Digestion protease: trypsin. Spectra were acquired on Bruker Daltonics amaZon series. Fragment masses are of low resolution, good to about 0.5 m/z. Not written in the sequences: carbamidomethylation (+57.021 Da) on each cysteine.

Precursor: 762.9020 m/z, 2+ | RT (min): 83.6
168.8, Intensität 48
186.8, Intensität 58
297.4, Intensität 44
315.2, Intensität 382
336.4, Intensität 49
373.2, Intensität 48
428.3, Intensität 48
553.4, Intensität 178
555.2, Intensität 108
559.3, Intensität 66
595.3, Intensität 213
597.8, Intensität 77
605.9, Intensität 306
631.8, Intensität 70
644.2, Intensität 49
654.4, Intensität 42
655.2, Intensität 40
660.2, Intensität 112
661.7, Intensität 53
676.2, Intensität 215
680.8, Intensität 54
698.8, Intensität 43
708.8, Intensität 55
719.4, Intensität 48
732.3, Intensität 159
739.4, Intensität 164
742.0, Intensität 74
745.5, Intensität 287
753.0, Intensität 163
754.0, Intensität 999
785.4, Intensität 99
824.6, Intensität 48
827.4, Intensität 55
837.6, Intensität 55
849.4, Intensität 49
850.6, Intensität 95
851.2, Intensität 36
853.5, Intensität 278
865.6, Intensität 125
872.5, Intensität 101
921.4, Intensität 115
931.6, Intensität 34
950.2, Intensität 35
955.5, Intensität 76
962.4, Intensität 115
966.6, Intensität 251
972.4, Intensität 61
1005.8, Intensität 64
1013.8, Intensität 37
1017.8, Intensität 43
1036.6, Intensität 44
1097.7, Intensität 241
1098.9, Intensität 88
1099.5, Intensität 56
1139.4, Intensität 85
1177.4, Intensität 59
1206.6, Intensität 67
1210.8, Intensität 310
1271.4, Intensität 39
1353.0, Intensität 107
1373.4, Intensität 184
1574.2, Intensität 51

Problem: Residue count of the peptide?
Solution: It has 12 residues.

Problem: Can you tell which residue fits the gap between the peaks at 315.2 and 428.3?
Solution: Measured gap 113.1 versus residue mass 113.1: a match to leucine or isoleucine (L/I).

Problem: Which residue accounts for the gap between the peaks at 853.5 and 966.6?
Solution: For a gap of 113.1, the match is leucine or isoleucine (L/I), with residue mass 113.1.

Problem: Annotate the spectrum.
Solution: 754.0 -> p-H2O²⁺, 315.2 -> b2, 1210.8 -> y10, 605.9 -> y10²⁺, 853.5 -> y7, 966.6 -> y8, 1097.7 -> y9, 676.2 -> b11²⁺, 553.4 -> y4, 739.4 -> y6, 955.5 -> b8-NH3, 559.3 -> b4, 972.4 -> b8, 428.3 -> b3, 654.4 -> b5-H2O

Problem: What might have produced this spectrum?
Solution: WQIMINGESYKR [0.99]

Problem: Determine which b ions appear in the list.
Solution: b2, b3, b4, b8 and b11.

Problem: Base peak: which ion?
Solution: What appears at m/z 754.0 is p-H2O²⁺, namely the whole peptide after loss of water.

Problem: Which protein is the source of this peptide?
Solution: AprA (aprA, A6YCU3), residues 156 to 167 (not unique: other genes encoding it, 1).

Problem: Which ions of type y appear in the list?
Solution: y4, y6, y7, y8, y9 and y10.